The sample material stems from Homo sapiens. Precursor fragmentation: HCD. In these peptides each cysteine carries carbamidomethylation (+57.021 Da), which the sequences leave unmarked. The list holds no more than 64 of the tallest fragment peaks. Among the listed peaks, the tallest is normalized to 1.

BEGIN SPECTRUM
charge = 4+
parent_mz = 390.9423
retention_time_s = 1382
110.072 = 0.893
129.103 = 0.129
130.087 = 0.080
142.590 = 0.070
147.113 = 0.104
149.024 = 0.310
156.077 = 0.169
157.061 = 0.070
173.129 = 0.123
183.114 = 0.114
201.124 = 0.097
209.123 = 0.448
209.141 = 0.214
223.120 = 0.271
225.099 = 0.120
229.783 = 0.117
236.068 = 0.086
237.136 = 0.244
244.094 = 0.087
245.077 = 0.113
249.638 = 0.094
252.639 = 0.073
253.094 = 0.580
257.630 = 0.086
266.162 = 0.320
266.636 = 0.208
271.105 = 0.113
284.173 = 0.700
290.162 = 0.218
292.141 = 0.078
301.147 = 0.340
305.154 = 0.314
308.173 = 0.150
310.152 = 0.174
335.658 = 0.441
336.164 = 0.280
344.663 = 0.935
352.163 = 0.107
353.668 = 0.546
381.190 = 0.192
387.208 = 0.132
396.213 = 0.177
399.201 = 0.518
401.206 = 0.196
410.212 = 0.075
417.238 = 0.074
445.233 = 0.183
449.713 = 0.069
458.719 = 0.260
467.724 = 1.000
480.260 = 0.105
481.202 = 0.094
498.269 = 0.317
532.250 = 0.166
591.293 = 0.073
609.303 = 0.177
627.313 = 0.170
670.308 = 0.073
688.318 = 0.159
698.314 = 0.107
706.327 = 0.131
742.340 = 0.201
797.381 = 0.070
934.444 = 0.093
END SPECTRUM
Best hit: HVAHSSSLDEVDHK
How sure: confident
Alternative assignments: nothing close
Mods: none
Chemical formula: C65H101N21O24
Calculated monoisotopic mass: 1559.7328 Da
Error: +4.6 ppm
Share of listed intensity explained: 79%
Order not shown by the fragments: H1-V2
Peak identities:
147.113  y1
284.173  y2
142.590  y2^2
399.201  y3
498.269  y4
249.638  y4^2
627.313  y5
742.340  y6
237.136  b2
308.173  b3
445.233  b4
223.120  b4^2
266.636  b5^2
310.152  b6^2
706.327  b7
353.668  b7^2
410.212  b8^2
934.444  b9
467.724  b9^2
532.250  b10^2
129.103  y1-18
130.087  y1-17
266.162  y2-18
381.190  y3-18
480.260  y4-18
609.303  y5-18
305.154  y5-18^2
290.162  b3-18
257.630  b5-18^2
301.147  b6-18^2
688.318  b7-18
344.663  b7-18^2
401.206  b8-18^2
458.719  b9-18^2
209.141  a2
417.238  a4
173.129  int. SL-28
183.114  int. SL-18
201.124  int. SL
225.099  int. HS
245.077  int. DE
253.094  int. DH
352.163  int. VDH
110.072  H immonium